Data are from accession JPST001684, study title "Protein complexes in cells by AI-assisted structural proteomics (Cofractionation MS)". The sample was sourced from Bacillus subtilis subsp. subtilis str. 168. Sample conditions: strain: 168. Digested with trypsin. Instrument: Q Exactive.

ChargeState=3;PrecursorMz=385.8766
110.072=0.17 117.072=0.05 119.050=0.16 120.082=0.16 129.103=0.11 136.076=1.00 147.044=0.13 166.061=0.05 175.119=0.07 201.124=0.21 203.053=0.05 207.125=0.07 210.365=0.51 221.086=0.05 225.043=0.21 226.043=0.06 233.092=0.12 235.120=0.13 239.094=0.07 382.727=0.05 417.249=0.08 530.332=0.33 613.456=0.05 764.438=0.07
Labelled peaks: 110.072 is imm H, 136.076 is imm Y, 175.119 is y1, 207.125 is internal-PH-CO, 235.120 is internal-PH, 382.727 is y6++, 417.249 is y3, 530.332 is y4, 764.438 is y6
Proposed sequence: YDLPHLLER
Conf.: near certain, 99%
Other candidates: none found
Chemical formula: C53H82N14O15; Monoisotopic mass: 1154.6084 Da; Precursor error: -0.4 ppm; Share of listed intensity explained: 50%; Cleavages seen: 4 of 8; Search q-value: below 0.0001; Protein's organism: Bacillus subtilis